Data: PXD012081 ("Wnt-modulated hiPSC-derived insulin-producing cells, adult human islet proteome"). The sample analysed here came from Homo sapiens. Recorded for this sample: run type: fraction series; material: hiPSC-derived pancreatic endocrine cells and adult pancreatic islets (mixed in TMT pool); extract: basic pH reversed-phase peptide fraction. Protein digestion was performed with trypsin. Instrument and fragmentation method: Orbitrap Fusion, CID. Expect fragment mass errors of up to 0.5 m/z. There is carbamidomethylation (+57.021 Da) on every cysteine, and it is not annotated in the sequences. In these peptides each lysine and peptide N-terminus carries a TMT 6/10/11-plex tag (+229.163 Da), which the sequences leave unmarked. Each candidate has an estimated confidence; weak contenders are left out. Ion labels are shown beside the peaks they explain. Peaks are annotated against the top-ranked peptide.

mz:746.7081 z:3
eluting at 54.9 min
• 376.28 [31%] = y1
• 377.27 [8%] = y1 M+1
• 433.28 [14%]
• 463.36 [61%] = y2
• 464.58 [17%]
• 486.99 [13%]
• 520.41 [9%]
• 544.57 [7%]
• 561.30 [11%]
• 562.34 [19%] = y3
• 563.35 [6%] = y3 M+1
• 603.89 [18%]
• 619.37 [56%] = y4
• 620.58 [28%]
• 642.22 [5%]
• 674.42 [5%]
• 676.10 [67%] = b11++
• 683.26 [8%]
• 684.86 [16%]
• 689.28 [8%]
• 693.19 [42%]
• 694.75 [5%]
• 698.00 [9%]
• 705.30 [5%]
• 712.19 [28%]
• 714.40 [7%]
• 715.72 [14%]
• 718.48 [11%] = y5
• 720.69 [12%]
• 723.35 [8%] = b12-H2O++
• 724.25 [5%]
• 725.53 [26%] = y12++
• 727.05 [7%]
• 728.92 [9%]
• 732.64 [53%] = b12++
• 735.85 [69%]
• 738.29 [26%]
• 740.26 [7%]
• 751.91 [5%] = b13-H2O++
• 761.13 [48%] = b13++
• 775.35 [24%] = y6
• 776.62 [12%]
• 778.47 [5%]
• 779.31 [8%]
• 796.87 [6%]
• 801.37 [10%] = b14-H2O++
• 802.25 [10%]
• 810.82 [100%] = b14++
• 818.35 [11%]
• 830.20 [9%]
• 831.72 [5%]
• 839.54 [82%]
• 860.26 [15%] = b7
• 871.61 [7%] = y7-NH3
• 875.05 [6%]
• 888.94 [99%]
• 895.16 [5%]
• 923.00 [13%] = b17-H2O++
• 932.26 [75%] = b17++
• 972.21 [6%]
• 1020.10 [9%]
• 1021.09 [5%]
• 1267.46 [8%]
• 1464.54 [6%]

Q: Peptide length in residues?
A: The peptide has 18 residues.

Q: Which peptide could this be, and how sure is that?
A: {"GDNGDTACSNEIGVGVSK": 0.99}

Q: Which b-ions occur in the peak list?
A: b7, b11, b12, b13, b14 and b17.

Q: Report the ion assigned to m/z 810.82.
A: You are looking at b14++ at m/z 810.82, which corresponds to the first 14 residues (GDNGDTACSNEIGV), charge 2+.